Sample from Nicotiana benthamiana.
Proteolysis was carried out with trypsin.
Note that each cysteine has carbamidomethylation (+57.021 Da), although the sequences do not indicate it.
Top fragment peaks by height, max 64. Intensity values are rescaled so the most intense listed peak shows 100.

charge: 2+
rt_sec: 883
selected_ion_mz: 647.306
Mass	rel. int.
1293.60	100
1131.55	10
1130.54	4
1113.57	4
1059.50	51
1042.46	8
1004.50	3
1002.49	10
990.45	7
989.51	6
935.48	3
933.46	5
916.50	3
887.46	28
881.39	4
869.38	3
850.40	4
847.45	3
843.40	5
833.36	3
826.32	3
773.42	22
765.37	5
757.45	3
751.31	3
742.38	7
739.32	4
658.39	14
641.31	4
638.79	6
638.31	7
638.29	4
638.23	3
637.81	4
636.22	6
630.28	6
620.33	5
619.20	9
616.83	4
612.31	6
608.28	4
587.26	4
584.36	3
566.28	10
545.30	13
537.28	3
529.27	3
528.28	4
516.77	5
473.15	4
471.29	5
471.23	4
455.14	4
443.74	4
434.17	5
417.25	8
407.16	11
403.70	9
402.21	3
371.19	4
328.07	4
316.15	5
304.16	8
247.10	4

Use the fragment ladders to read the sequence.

Precursor at m/z 647.306 and 2+, hence neutral mass 1292.597 Da.

Reading the y ions from the C-terminus, with water plus a proton (19.018) as the start:
y2 304.16: +285.14 = a gap that fits E + R, or V + W (order open)
y3 417.25: +113.09 = L/I
y4 545.30: +128.05 = Q
y5 658.39: +113.09 = L/I
y6 773.42: +115.03 = D
y7 887.46: +114.04 = N
y8 1002.49: +115.03 = D
y9 1059.50: +57.01 = G
y10 1130.54: +71.04 = A
From the last y ion up to MH+: 163.06 = Y

We read the b series from the N-terminus, starting from a proton (1.007):
b 407.16: +406.15 = a gap of unknown composition
b 636.22: +229.06 = a gap that fits D + N (order open)
b 990.45: +354.23 = a gap of unknown composition
Last b ion to MH+ minus water: 285.14 = a gap that fits E + R, or V + W (order open)

These steps get as far as YAGDNDLQL<gap 285.14>, leaving the gaps open. L stands for leucine or isoleucine, which have the same mass.

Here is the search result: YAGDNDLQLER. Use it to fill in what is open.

285.14 Da is ER, whose residues add up to 285.144.
Peptide mass: 1292.600 Da (calculated).

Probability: 0.99
What each peak is: 304.16 [y2], 407.16 [b4], 417.25 [y3], 528.28 [y4-NH3], 545.30 [y4], 619.20 [b6-NH3], 636.22 [b6], 638.29 [precursor-H2O^2], 638.79 [precursor-NH3^2], 658.39 [y5], 773.42 [y6], 887.46 [y7], 990.45 [b9], 1002.49 [y8], 1042.46 [y9-NH3], 1059.50 [y9], 1130.54 [y10], 1293.60 [precursor]